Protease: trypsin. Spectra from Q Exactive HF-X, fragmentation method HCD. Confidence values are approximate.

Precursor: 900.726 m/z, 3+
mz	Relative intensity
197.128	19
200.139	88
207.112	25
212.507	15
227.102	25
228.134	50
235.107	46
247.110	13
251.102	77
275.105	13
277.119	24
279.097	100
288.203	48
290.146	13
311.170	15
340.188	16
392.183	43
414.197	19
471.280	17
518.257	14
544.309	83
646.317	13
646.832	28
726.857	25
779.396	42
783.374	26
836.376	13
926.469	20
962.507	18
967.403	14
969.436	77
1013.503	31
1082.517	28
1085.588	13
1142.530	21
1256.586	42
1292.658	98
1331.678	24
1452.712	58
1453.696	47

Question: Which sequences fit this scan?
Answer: DYIFEVM(ox)DC(cm)SMPLIGEHQVEDR
Est. probability: 0.95

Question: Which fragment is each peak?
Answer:
251.102,a2
279.097,b2
290.146,y2
392.183,b3
518.257,y4
646.317,y5
646.832,y11^2+
783.374,y6
836.376,y14^2+
967.403,y16^2+
969.436,y8
1082.517,y9
1292.658,y11

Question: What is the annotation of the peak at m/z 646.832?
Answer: The signal at m/z 646.832 is annotated y11^2+: the last 11 residues (PLIGEHQVEDR), charge 2+.